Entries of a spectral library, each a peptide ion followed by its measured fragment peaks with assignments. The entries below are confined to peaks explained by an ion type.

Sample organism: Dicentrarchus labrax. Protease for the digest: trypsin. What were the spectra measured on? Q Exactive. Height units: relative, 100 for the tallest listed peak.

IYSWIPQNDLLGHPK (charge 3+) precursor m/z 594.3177
129.1023	18	y1-H2O
136.0757	100	imm Y
147.1127	10	y1
159.0916	35	imm W
226.1183	22	int PQ
244.1654	40	y2
246.1236	34	int SW-CO
249.1595	68	a2
274.1183	79	int SW
277.1545	22	b2
308.1714	10	int LGH
364.1864	9	b3
419.1713	19	int YSW-H2O
437.1818	9	int YSW
438.2457	19	y4
455.1880	24	int PQND
532.2552	10	b4-H2O
551.3301	18	y5
559.8012	42	y10^2
664.4128	14	y6
779.4391	9	y7
893.4835	25	y8
1118.5950	73	y10
Confidence in the match: very high, 99%

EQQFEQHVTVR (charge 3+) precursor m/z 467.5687
101.0714	46	imm Q
102.0553	42	a1
110.0717	100	imm H
120.0811	54	imm F
158.0925	13	y1-NH3
175.1190	77	y1
240.0979	86	b2-H2O
258.1080	15	b2
274.1865	12	y2
306.1845	35	y5^2
361.2086	22	y6-H2O^2
361.7017	24	y6-NH3^2
368.1555	19	b3-H2O
375.2346	83	y3
425.7302	28	y7-H2O^2
474.3034	95	y4
508.2719	33	y8^2
563.2934	15	y9-H2O^2
563.7890	46	y9-NH3^2
611.3614	79	y5
739.4197	34	y6
868.4608	22	y7
Confidence in the match: very high, 99%

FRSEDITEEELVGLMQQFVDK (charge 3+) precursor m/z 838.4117
231.0975	14	int TE
241.0818	16	int EE-H2O
257.1233	8	int QQ
259.0924	25	int EE
260.1067	11	int MQ
262.1397	35	y2
360.1397	8	int TEE
361.2078	17	y3
388.1660	10	int MQQ
489.1826	7	int TEEE
508.2767	27	y4
554.2511	7	b9^2
618.7725	14	b10^2
635.2776	24	b5
636.3353	18	y5
746.3829	7	y6-H2O
747.3669	17	y6-NH3
748.3625	33	b6
764.3929	22	y6
831.3979	10	b7-H2O
849.4104	22	b7
895.4332	45	y7
978.4519	32	b8
1008.5179	17	y8
1048.5154	7	y9-NH3
1065.5397	96	y9
1107.4946	30	b9
1164.6094	31	y10
1208.5436	11	a10
1236.5380	100	b10
1277.6967	6	y11
1321.6288	11	a11
1349.6223	34	b11
1420.6921	7	a12
1448.6868	11	b12
1505.7125	15	b13
Confidence in the match: very high, 99%

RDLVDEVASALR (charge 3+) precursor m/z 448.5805
102.0554	17	imm E
158.0925	4	y1-NH3
175.1190	25	y1
212.1031	6	int ASA-H2O
217.0819	3	int DE-CO
230.1134	4	int ASA
245.0766	12	int DE
271.1768	7	y2-NH3
272.1354	7	b2
288.2028	8	y2
359.2398	11	y3
385.2192	18	b3
446.2721	55	y4
456.2921	7	a4
484.2877	19	b4
499.2983	5	y5-H2O
517.3094	100	y5
582.2890	4	b5-NH3
599.3146	67	b5
616.3774	16	y6
700.3612	16	a6
728.3566	88	b6
745.4189	5	y7
799.4269	6	a7
827.4244	10	b7
Confidence in the match: very high, 99%

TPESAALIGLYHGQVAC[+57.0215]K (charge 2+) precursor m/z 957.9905
171.1129	14	a2
199.1074	30	b2
217.0822	13	int ES
227.1023	23	int PE
307.1432	39	y2
378.1804	24	y3
385.1714	16	int PESA
397.1726	16	b4-H2O
456.2109	17	int PESAA
468.2076	21	b5-H2O
539.2442	23	b6-H2O
557.2570	33	b6
569.2898	19	int PESAAL
652.3299	22	b7-H2O
662.3284	32	y6
670.3391	35	b7
783.4229	13	b8
799.3842	29	y7
962.4503	31	y8
1132.5557	100	y10
1245.6428	57	y11
1358.7203	20	y12
1359.7266	27	y12 13C
1429.7589	14	y13
1430.7683	24	y13 13C
Confidence in the match: very high, 99%